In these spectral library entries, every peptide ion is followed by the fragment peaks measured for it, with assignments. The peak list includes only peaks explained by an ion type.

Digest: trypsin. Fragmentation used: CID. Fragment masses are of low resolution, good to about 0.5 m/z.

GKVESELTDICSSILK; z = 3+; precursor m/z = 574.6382
```
413.93 -> 1090 b4
422.81 -> 2929 b8++
439.61 -> 637 y8++
460.29 -> 1274 y4
471.23 -> 981 b9-H2O++
480.17 -> 2571 b9++
490.13 -> 919 y9++
527.65 -> 1636 b10-H2O++
536.78 -> 8637 b10++
547.06 -> 3571 y5
548.17 -> 630 y5 M+1
568.61 -> 4729 precursor-H2O+++
588.09 -> 1863 b11++
630.08 -> 726 b6
631.54 -> 926 b12++
650.12 -> 9999 y6
651.10 -> 3112 y6 M+1
731.93 -> 1230 b14++
743.20 -> 765 b7
763.26 -> 1001 y7
764.18 -> 567 y7 M+1
788.21 -> 2337 b15++
844.13 -> 814 b8
878.10 -> 1257 y8
879.09 -> 685 y8 M+1
959.05 -> 1648 b9
960.20 -> 635 b9 M+1
```
ID confidence: confident